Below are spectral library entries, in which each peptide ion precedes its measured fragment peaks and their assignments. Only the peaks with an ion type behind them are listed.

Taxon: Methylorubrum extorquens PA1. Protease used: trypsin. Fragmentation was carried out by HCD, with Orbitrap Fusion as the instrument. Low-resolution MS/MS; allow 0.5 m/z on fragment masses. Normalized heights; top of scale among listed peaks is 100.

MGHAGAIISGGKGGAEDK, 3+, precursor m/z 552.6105
110.31 | 34 "imm H";
129.15 | 63 "y1-H2O";
262.11 | 76 "y2";
326.03 | 62 "b3";
376.28 | 28 "b8++";
453.14 | 75 "y10++";
525.33 | 43 "b6";
546.79 | 70 "p-H2O+++";
576.36 | 57 "y6";
630.51 | 59 "y14++";
638.29 | 100 "b7";
666.02 | 55 "y15++";
761.42 | 33 "y8";
818.54 | 59 "y9";
819.63 | 28 "y9 iso1";
905.53 | 77 "y10";
906.56 | 37 "y10 iso1"
Chance of being right: 0.99

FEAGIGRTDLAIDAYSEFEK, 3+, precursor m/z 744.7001
120.22 | 26 "imm F";
129.14 | 100 "y1-H2O";
147.07 | 22 "y1";
249.14 | 29 "a2";
277.03 | 15 "b2";
639.30 | 18 "y5";
706.84 | 56 "b14-H2O++";
751.25 | 13 "y13++";
802.51 | 17 "y6";
942.84 | 26 "y17++";
947.51 | 19 "b9";
978.72 | 38 "y18++"
Chance of being right: 0.99

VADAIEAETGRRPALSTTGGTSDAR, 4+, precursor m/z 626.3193
143.17 | 16 "a2";
171.06 | 19 "b2";
175.24 | 5 "y1";
246.05 | 37 "y2";
599.47 | 6 "b6";
606.37 | 12 "y6";
663.32 | 6 "y7";
678.45 | 11 "y20+++";
716.20 | 12 "y21+++";
740.04 | 18 "y22+++";
778.36 | 100 "y23+++";
802.21 | 85 "y16++";
819.63 | 7 "b16++"
Chance of being right: 0.99

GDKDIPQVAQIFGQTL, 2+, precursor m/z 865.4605
233.19 | 59 "y2";
283.16 | 30 "b3-H2O";
361.30 | 36 "y3";
398.20 | 44 "b4-H2O";
400.21 | 28 "y4-H2O";
416.19 | 67 "b4";
418.25 | 25 "y4";
511.36 | 37 "b5-H2O";
529.27 | 100 "b5";
853.54 | 63 "b8";
924.48 | 29 "b9";
1165.68 | 34 "b11";
1184.68 | 28 "y11-NH3"
Chance of being right: 0.99

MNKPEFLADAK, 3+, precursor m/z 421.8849
120.20 | 33 "imm F";
129.14 | 88 "y1-H2O";
147.21 | 24 "y1";
200.13 | 11 "y2-H2O";
218.12 | 100 "y2";
333.17 | 14 "y3";
374.17 | 21 "b3 or b6++";
404.16 | 29 "y4";
517.36 | 25 "y5";
890.48 | 35 "y8";
891.53 | 22 "y8 iso1"
Chance of being right: 0.99